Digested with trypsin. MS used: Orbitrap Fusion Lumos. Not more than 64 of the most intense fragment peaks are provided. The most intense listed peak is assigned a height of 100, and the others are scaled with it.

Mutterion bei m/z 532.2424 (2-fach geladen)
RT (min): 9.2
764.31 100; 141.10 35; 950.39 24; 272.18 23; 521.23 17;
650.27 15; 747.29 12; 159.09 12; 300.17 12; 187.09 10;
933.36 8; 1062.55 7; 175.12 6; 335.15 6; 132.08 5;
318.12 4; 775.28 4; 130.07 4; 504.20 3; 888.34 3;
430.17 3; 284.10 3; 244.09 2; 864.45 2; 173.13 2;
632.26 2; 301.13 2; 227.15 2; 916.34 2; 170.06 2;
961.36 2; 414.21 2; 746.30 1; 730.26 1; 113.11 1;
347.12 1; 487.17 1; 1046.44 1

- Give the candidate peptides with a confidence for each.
  LWNEWC(cam)R
Confidence: firm, 99%
Not ruled out: none in contention

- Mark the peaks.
  764.31 (y5); 950.39 (y6); 272.18 (a2); 521.23 (y3); 650.27 (y4); 747.29 (y5-NH3); 159.09 (imm. W); 300.17 (b2); 933.36 (y6-NH3); 175.12 (y1); 335.15 (y2); 318.12 (y2-NH3); 504.20 (y3-NH3); 430.17 (int. WNE); 244.09 (int. NE); 632.26 (y4-H2O); 301.13 (int. WN); 414.21 (b3); 746.30 (y5-H2O)